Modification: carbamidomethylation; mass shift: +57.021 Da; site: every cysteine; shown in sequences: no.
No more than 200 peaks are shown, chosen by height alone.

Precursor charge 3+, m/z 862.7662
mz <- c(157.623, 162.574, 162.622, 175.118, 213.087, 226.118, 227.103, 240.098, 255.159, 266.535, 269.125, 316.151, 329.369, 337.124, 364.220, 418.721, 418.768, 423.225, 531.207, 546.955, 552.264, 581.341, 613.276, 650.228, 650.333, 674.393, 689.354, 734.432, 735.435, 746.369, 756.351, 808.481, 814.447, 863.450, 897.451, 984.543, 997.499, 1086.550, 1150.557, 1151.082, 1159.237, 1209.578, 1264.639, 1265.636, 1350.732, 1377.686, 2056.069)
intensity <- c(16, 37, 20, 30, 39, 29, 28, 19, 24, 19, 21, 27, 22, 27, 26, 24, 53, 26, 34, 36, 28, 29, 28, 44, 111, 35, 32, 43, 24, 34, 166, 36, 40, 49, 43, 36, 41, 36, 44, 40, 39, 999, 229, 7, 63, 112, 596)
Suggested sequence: GTQEDPIRPQAALPDLQGFEFEK - strong, 90%
Mods: none
Elemental formula: C115H176N30O38
Calculated monoisotopic mass: 2585.2762 Da
Explained intensity: 68%
Observed mass: 2585.277 Da
Stretches of unproven order: G1-D5, P6-R8, P9-A12, P14-D15, L16-Q17, G18-F19, F21-K23
Explained peaks: {"423.225": "y3", "552.264": "y4", "756.351": "y6", "997.499": "y8", "1209.578": "y10", "2056.069": "y18", "531.207": "b5", "897.451": "b8", "1264.639": "b12", "1377.686": "b13", "689.354": "b13++", "269.125": "b3-H2O", "213.087": "DP internal", "226.118": "PQ internal", "1265.636": "b12 M+1"}

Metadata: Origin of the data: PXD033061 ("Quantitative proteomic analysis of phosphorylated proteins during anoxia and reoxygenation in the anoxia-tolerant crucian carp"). The specimen is from Carassius carassius. Sample details: material: brain; extract: phosphopeptides (TiO2 enrichment). Protease for the digest: trypsin. The instrument used was Q Exactive.